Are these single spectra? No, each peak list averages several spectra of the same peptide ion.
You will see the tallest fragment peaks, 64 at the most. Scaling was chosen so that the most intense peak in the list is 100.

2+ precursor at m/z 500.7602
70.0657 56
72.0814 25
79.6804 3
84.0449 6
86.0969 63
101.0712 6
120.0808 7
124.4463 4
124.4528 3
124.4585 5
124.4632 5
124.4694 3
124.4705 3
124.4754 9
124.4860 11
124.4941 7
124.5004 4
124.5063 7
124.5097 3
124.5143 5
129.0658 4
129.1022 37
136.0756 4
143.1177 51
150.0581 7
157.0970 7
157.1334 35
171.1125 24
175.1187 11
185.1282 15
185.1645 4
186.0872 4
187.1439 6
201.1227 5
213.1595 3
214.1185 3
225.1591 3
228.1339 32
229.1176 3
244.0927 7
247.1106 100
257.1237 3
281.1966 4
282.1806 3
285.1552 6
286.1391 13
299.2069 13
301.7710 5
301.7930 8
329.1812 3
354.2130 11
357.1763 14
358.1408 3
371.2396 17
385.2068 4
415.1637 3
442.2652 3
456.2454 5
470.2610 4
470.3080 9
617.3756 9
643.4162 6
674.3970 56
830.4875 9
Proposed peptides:
* AVAAALEQMP - 60%
* none of these - 40%
Interpreted peaks:
247.1106  y2
171.1125  b2
358.1408  y3-NH3
143.1177  a2
214.1185  internal AAA
385.2068  internal AALE
70.0657  Imm-P
72.0814  Imm-V
84.0449  Imm-E-H2O
86.0969  Imm-L/I
101.0712  Imm-Q

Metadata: The sample was obtained from Escherichia coli. Peptides were fragmented with HCD.